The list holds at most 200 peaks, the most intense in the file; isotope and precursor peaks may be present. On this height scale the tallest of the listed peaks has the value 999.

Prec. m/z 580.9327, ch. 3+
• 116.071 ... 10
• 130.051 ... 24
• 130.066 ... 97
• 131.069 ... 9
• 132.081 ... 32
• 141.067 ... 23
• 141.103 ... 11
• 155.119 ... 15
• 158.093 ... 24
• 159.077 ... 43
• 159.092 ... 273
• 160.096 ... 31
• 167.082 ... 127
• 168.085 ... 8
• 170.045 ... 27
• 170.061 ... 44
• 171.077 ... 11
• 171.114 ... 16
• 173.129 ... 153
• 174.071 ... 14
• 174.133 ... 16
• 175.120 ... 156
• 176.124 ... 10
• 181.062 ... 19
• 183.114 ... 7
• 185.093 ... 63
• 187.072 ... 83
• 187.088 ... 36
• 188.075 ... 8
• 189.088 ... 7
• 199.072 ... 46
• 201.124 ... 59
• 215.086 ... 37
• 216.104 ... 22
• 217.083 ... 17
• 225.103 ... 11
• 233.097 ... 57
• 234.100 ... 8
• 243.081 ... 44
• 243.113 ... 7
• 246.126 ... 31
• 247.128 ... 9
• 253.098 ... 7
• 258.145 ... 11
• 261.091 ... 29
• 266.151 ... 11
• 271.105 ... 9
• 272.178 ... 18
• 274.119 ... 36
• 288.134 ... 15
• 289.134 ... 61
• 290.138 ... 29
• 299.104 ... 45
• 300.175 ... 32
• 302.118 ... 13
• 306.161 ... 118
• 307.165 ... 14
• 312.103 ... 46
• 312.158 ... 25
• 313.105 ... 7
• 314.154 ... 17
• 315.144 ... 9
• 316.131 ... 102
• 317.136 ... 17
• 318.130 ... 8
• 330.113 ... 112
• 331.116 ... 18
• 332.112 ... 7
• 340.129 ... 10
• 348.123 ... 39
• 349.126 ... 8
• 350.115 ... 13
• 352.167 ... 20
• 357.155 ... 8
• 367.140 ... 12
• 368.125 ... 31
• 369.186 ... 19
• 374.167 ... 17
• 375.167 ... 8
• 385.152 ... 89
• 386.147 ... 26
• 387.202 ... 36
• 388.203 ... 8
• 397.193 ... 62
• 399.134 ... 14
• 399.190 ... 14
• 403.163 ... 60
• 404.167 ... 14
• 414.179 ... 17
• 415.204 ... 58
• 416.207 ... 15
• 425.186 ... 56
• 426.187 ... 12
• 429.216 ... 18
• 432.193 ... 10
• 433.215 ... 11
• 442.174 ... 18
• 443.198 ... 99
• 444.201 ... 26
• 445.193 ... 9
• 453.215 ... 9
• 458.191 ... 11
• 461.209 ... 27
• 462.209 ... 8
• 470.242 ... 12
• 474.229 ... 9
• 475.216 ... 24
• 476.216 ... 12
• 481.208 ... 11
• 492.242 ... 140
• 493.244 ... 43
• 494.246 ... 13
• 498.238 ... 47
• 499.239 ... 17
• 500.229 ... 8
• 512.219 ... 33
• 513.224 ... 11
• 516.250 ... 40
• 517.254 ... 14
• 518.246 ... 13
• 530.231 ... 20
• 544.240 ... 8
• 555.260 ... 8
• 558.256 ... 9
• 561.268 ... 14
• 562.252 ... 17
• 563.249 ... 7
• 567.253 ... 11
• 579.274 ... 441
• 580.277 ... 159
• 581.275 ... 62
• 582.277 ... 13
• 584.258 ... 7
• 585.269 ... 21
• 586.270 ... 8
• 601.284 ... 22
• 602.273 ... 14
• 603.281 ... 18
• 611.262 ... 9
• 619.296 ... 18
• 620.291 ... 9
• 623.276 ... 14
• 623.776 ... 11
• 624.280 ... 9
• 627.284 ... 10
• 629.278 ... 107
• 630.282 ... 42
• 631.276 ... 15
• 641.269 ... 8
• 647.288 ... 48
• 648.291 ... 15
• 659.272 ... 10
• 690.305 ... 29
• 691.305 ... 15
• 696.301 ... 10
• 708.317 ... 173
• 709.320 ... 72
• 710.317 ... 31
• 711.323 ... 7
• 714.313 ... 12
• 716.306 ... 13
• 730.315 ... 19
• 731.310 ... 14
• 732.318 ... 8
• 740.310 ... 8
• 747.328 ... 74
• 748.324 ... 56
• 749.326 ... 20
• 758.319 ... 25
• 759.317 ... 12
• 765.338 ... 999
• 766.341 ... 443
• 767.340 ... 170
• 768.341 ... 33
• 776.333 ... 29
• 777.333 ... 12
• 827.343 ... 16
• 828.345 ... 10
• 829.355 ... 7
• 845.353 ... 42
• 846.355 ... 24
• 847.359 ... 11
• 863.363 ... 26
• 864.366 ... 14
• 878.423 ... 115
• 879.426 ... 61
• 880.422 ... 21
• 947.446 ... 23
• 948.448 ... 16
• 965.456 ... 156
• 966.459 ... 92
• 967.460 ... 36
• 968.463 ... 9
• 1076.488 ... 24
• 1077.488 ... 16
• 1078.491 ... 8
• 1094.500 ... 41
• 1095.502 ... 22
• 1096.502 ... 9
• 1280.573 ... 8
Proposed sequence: EMSLWESLGESWMR (99%)
Modified residues: none
Protein match: Epidermal growth factor receptor kinase substrate 8-like protein 2 (EPS8L2, Q9H6S3)
Observed mass: 1739.776 Da
Stretches of unproven order: E1-M2
Ions assigned: 158.093 (y1-17), 159.077 (internal GE-28), 159.092 (imm. W), 160.096 (imm. W M+1), 171.114 (internal LG), 173.129 (internal SL-28), 174.133 (internal SL-28 M+1), 175.120 (y1), 176.124 (y1 M+1), 183.114 (internal SL-18), 187.072 (internal GE), 188.075 (internal GE M+1), 189.088 (internal ES-28), 199.072 (internal ES-18), 201.124 (internal SL), 217.083 (internal ES), 233.097 (a2), 234.100 (a2 M+1), 243.081 (b2-18), 246.126 (internal SW-28), 247.128 (internal SW-28 M+1), 258.145 (internal SLG), 261.091 (b2), 274.119 (internal SW), 288.134 (internal WE-28), 289.134 (y2-17), 306.161 (y2), 307.165 (y2 M+1), 316.131 (internal WE), 317.136 (internal WE M+1), 318.130 (internal WM), 330.113 (b3-18), 331.116 (b3-18 M+1), 348.123 (b3), 349.126 (b3 M+1), 374.167 (y6-18^2), 385.152 (internal WES-18), 387.202 (internal SLW), 388.203 (internal SLW M+1), 403.163 (internal WES), 404.167 (internal WES M+1), 429.216 (internal LWE), 433.215 (a4), 443.198 (b4-18), 444.201 (b4-18 M+1), 461.209 (b4), 462.209 (b4 M+1), 474.229 (y8-18^2), 475.216 (y3-17), 476.216 (y3-17 M+1), 492.242 (y3), 493.244 (y3 M+1), 494.246 (y3 M+2), 516.250 (internal SLWE), 517.254 (internal SLWE M+1), 518.246 (internal MSLW), 561.268 (y4-18), 562.252 (y4-17), 579.274 (y4), 580.277 (y4 M+1), 581.275 (y4 M+2), 582.277 (y4 M+3), 619.296 (a5), 629.278 (b5-18), 630.282 (b5-18 M+1), 647.288 (b5), 648.291 (b5 M+1), 690.305 (y5-18), 691.305 (y5-18 M+1), 708.317 (y5), 709.320 (y5 M+1), 710.317 (y5 M+2), 711.323 (y5 M+3), 747.328 (y6-18), 758.319 (b6-18), 759.317 (b6-18 M+1), 765.338 (y6), 766.341 (y6 M+1), 767.340 (y6 M+2), 768.341 (y6 M+3), 776.333 (b6), 777.333 (b6 M+1), 845.353 (b7-18), 846.355 (b7-18 M+1), 847.359 (b7-18 M+2), 863.363 (b7), 864.366 (b7 M+1), 878.423 (y7), 879.426 (y7 M+1), 947.446 (y8-18), 948.448 (y8-18 M+1), 965.456 (y8), 966.459 (y8 M+1), 967.460 (y8 M+2), 968.463 (y8 M+3), 1076.488 (y9-18), 1077.488 (y9-18 M+1), 1078.491 (y9-18 M+2), 1094.500 (y9), 1095.502 (y9 M+1), 1096.502 (y9 M+2), 1280.573 (y10)

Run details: Origin (species): Homo sapiens. The sample was digested using trypsin. Ion dissociation was performed by HCD.